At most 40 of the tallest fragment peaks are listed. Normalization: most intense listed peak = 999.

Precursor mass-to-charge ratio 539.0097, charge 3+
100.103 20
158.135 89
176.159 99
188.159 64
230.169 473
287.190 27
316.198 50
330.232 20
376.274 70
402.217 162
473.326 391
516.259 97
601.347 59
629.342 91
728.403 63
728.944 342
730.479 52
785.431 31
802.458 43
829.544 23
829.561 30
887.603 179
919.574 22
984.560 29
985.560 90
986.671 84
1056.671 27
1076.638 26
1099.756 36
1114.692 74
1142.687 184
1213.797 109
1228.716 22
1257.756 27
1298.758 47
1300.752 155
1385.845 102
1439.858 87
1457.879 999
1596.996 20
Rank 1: (tmt)-GDNLVGK(tmt)PK(tmt) - very strong, 99%
Monoisotopic mass: 1614.0073 Da
Explained intensity: 46%
Source protein: Caspase-3 (NEMVEDRAFT_v1g234845, A7S364)
Location: 258-266
Neutral mass: 1614.007 Da
Residues whose order the peaks leave open: none
Fragment matches: 376.274 y1 | 473.326 y2 | 887.603 y4 | 986.671 y5 | 1099.756 y6 | 1213.797 y7 | 287.190 b1 | 402.217 b2 | 516.259 b3 | 629.342 b4 | 728.403 b5 | 785.431 b6 | 1142.687 b7 | 601.347 a4 | 1114.692 a7 | 230.169 tag ion

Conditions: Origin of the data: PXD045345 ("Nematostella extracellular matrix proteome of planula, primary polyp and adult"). Sample origin: Nematostella vectensis. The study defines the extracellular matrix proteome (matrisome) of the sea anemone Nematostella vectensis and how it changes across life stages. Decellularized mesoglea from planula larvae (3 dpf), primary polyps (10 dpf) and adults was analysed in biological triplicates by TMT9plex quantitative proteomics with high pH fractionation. Protein cleavage by trypsin. Analysis was carried out on Q Exactive.